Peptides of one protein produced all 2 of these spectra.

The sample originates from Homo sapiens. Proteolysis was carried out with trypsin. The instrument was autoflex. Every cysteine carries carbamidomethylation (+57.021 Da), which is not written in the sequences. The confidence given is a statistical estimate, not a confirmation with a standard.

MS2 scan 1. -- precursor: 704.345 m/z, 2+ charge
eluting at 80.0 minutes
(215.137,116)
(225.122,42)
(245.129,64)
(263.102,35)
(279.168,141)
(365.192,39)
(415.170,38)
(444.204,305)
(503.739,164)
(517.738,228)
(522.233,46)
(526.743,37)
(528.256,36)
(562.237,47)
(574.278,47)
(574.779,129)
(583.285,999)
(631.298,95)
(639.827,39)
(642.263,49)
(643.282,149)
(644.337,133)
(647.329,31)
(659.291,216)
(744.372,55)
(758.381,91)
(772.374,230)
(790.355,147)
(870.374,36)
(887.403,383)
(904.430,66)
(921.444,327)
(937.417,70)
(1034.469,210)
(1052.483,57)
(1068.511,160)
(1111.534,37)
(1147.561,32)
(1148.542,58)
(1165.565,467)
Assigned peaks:
y_2	279.168
y_5	644.337
y_6	758.381
y_7	921.444
y_8	1068.511
y_9	1165.565
y_9 2+	583.285
y_10 2+	639.827
y_9-H2O	1147.561
y_9-NH3	1148.542
y_9-H2O 2+	574.278
b_2-H2O	225.122
a_2	215.137
internal PF	245.129
internal DF	263.102
internal NHL	365.192
internal YNH	415.170
internal PFYN	522.233
internal YNHL	528.256
internal FYNH	562.237
internal PFYNH	659.291
internal PFYNHL	772.374
Peptide call: EIPFYNHLDFI
Confidence: almost certain, 99%
Other candidates: none in contention

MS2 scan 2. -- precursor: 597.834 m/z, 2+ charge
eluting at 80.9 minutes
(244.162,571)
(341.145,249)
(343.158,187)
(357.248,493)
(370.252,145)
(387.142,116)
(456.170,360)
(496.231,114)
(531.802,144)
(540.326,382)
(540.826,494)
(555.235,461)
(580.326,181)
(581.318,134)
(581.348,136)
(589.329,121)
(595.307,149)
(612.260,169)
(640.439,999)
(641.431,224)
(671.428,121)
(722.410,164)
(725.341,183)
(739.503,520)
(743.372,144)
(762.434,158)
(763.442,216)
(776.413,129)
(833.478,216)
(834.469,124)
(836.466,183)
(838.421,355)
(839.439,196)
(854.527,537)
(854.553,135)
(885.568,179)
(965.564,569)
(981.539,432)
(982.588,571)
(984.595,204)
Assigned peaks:
y_2	244.162
y_3	357.248
y_6	640.439
y_7	739.503
y_7 2+	370.252
y_8	854.527
y_9	982.588
y_10 2+	540.326
b_3	341.145
b_4	456.170
b_5	555.235
b_6	612.260
b_7	725.341
b_8	838.421
y_9-NH3	965.564
y_10-NH3 2+	531.802
precursor-NH3 2+	589.329
internal QDV	343.158
y_10 2+ iso1	540.826
Peptide call: DPQDVGLLLPK
Confidence: almost certain, 99%
Other candidates: none in contention

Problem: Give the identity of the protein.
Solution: Gastric triacylglycerol lipase (LIPF, P07098).

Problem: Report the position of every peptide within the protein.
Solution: DPQDVGLLLPK (347-357), EIPFYNHLDFI (366-376).

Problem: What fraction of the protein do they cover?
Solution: Coverage by residue: 22 of 398 (6%).